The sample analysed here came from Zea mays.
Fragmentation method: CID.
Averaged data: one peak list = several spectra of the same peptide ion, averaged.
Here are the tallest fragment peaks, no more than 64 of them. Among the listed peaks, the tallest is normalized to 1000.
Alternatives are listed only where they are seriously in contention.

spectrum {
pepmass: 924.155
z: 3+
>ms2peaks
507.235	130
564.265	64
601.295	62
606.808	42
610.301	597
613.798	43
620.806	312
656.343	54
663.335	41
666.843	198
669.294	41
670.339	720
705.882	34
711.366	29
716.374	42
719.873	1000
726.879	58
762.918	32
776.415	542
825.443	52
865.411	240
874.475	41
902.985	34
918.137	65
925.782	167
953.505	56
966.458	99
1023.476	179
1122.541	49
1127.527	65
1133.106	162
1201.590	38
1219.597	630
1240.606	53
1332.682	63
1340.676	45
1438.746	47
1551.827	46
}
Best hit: VILC[Carbamidomethyl]DKPDADIVVLPVGTPVTMDFR
Probability correct: 90%
Close rivals: -
PTMs: carbamidomethylation on C4 | Chemical formula: C124H204N30O37S2 | Calculated monoisotopic mass: 2769.4445 Da | Bonds covered: 11 of 24 | Order not shown by the fragments: V1-D5, K6-D10, P19-V20, T21-R25
Annotation: 564.265 b10 2+; 601.295 b5; 610.301 y11 2+; 620.806 b11 2+; 666.843 y12 2+; 669.294 y5; 670.339 b12 2+; 716.374 y13 2+; 719.873 b13 2+; 776.415 b14 2+; 865.411 y7; 874.475 b16 2+; 902.985 b17 2+; 918.137 precursor-H2O 3+; 953.505 b18 2+; 966.458 y8; 1023.476 y9; 1122.541 y10; 1127.527 b10; 1201.590 y11-H2O; 1219.597 y11; 1240.606 b11; 1332.682 y12; 1438.746 b13; 1551.827 b14